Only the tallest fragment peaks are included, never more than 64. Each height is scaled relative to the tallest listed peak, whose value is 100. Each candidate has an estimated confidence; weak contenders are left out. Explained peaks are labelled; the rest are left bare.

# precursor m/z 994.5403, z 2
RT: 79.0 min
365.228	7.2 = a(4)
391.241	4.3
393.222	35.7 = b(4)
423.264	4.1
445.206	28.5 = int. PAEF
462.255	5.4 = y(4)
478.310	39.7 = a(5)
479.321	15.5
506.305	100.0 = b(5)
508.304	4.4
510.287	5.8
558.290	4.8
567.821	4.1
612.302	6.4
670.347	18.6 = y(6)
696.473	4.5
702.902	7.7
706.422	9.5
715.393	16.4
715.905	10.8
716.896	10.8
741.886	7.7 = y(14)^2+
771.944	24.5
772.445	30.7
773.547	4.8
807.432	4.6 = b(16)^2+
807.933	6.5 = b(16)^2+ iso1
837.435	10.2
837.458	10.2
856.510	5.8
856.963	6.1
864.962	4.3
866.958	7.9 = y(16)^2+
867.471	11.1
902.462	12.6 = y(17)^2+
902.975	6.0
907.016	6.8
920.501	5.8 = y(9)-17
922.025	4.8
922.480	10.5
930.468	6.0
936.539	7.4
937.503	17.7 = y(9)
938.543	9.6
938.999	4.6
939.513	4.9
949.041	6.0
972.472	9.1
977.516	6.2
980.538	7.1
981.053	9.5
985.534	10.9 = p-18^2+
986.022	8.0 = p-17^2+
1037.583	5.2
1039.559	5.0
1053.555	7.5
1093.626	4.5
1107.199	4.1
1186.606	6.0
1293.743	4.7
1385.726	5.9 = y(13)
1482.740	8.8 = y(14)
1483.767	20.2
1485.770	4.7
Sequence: LAAHLPAEFTPAVHASLDK
Estimated confidence: almost certain, 99%
Could also be: none in contention
PTMs: none
Formula: C91H142N24O26
Error: +6.7 ppm
Share of listed intensity explained: 47%
Backbone bonds with an ion: 9 of 18
Protein: Hemoglobin subunit alpha (HBA1, P69905)
Protein's organism: Homo sapiens

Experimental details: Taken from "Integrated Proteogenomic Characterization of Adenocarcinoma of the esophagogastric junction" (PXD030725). organism=Homo sapiens. Recorded for this sample: material: esophagogastric junction tissue. The digest was prepared with trypsin. The experiment used autoflex as its mass spectrometer.